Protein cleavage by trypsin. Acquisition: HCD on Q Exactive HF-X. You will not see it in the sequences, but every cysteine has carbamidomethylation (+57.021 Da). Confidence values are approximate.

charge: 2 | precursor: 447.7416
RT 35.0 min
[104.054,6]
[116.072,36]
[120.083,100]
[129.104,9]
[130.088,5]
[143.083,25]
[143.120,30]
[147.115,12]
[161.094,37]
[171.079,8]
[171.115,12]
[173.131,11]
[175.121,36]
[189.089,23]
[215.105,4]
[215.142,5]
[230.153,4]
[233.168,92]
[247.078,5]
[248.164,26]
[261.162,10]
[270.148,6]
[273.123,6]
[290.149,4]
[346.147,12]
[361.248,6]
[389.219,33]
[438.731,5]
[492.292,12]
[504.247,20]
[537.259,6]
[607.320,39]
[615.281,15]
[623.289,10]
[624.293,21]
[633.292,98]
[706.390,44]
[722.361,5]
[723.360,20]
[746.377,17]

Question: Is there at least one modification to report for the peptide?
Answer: No reportable modification.

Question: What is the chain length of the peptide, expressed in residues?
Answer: The peptide is 8 residues long.

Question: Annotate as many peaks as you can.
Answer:
706.390	y6
607.320	y5
161.094	a2
248.164	y2
189.089	b2
147.115	y1
346.147	internal VDM
492.292	y4
129.104	y1-H2O
171.079	b2-H2O
361.248	y3
270.148	b3-H2O
104.054	imm. M
438.731	precursor-H2O^2
130.088	y1-NH3
230.153	y2-H2O

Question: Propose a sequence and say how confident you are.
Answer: STVDMITK
Confidence: 0.99

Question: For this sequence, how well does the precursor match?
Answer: The computed m/z is 447.7337; the error is therefore +17.7 ppm.

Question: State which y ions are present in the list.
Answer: y1, y2, y3, y4, y5 and y6.